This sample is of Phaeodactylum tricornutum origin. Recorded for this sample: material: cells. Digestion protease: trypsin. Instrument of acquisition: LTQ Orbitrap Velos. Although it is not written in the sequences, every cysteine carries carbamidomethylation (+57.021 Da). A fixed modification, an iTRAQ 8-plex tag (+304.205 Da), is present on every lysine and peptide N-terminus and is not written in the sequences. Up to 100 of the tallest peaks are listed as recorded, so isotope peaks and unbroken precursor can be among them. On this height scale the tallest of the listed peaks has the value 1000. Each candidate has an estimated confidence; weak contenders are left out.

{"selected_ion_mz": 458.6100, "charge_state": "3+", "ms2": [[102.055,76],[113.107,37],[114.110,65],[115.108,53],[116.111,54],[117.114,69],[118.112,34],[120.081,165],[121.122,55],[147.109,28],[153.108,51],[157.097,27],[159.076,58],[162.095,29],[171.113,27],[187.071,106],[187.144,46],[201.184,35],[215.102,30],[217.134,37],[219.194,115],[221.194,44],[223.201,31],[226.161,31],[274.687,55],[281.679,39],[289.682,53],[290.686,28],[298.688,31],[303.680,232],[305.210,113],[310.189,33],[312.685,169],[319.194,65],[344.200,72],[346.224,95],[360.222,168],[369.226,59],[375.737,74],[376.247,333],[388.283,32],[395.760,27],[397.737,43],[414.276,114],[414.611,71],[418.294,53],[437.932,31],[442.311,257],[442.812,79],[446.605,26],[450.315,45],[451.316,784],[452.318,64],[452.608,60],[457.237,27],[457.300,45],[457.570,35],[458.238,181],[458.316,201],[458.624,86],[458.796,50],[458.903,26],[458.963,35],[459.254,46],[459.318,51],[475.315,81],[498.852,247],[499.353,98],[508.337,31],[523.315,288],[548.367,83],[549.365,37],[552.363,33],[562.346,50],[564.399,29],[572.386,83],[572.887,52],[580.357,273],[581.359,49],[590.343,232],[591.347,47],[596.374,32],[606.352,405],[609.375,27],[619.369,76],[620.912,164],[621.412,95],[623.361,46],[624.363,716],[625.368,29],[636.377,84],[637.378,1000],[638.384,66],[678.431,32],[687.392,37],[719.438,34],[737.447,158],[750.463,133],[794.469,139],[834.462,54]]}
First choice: AFTLGEK, probability 99%
Mass error: -6.8 ppm | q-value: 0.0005 | Source protein: Uncharacterized protein (PHATRDRAFT_47675, B7G4H9) | Protein positions: 296-302 | Taxon: Phaeodactylum tricornutum | Precursor neutral mass: 1372.808 Da
Peak identities: 102.055 -> E immonium, 113.107 -> tag reporter, 114.110 -> tag reporter, 115.108 -> tag reporter, 116.111 -> tag reporter, 117.114 -> tag reporter, 118.112 -> tag reporter, 121.122 -> tag reporter, 159.076 -> int. GE-28, 171.113 -> int. LG, 187.071 -> int. GE, 226.161 -> y1(2+), 281.679 -> y2-18(2+), 305.210 -> intact tag, 310.189 -> y3-18(2+), 319.194 -> y3(2+), 375.737 -> y4(2+), 376.247 -> b1, 451.316 -> y1, 452.318 -> y1 iso1, 452.608 -> p-18(3+), 523.315 -> b2, 562.346 -> y2-18, 580.357 -> y2, 581.359 -> y2 iso1, 596.374 -> a3, 606.352 -> b3-18, 619.369 -> y3-18, 624.363 -> b3, 625.368 -> b3 iso1, 637.378 -> y3, 638.384 -> y3 iso1, 719.438 -> b4-18, 737.447 -> b4, 750.463 -> y4, 794.469 -> b5